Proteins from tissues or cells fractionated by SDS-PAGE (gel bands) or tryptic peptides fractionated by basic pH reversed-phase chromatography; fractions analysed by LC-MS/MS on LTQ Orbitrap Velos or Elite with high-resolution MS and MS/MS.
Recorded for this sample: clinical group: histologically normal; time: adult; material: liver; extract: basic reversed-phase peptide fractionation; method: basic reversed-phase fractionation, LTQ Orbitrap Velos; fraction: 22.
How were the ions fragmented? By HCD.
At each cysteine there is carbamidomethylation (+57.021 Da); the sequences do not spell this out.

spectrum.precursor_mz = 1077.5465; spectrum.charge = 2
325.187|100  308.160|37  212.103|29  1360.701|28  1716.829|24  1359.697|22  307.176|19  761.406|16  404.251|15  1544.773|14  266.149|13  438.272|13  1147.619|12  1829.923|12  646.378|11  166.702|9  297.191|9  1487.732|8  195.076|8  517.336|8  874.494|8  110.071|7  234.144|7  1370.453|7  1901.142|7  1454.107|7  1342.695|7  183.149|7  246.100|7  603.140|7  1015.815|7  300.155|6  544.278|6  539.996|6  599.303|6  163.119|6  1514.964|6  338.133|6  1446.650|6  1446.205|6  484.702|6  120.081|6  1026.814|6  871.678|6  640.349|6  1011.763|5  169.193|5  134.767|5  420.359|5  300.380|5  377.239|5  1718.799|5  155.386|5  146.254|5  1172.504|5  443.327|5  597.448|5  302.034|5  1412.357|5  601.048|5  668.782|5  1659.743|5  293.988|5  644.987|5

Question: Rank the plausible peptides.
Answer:
- NPIIGN(+0.98)GGAPDTTALDELGLSK: secure

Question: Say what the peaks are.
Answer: b2-NH3 = 195.076, b2 = 212.103, y2 = 234.144, a3 = 297.191, internal-ALD = 300.155, b3-H2O = 307.176, b3-NH3 = 308.160, b3 = 325.187, y4 = 404.251, b4 = 438.272, y5 = 517.336, internal-PDTTAL = 599.303, y6 = 646.378, y7 = 761.406, y8 = 874.494, y11 = 1147.619, y13 = 1359.697, y13 isotope = 1360.701, y16 = 1544.773, y18 = 1716.829, y19 = 1829.923

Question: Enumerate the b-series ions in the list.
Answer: b2, b3 and b4.